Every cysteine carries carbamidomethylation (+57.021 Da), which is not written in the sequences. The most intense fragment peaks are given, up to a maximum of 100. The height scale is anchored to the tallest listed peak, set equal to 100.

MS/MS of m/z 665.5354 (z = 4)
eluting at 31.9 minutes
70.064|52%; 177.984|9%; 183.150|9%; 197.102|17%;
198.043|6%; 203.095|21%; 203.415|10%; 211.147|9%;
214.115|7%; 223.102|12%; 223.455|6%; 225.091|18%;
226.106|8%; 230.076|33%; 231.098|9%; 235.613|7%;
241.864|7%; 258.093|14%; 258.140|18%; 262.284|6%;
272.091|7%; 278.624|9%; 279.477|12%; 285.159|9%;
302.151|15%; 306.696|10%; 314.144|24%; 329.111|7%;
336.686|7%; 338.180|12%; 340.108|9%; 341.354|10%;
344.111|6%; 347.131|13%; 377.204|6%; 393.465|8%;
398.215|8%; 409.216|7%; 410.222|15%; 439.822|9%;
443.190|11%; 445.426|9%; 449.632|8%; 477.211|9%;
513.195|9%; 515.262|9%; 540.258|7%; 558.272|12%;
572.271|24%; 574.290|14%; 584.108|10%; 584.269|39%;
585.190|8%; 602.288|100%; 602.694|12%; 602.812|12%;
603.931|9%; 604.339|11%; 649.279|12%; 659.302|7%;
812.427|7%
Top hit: RQETSPINDNVSHCCSDSYAYR (high)
Molecular formula: C107H163N35O41S2; Theoretical neutral mass: 2658.1187 Da; Intensity explained: 30%; Bonds covered: 6 of 21; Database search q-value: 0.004; Taxon: Anser cygnoides
Marked peaks: 602.288 [b5] | 70.064 [imm P] | 584.269 [b5-H2O] | 574.290 [a5] | 338.180 [y2] | 515.262 [b4] | 659.302 [y5] | 812.427 [b7] | 409.216 [y3]

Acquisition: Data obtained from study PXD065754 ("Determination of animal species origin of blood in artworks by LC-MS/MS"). The sample: extract: tryptic peptide digest. Protease used: trypsin. Mass spectrometer used: timsTOF HT.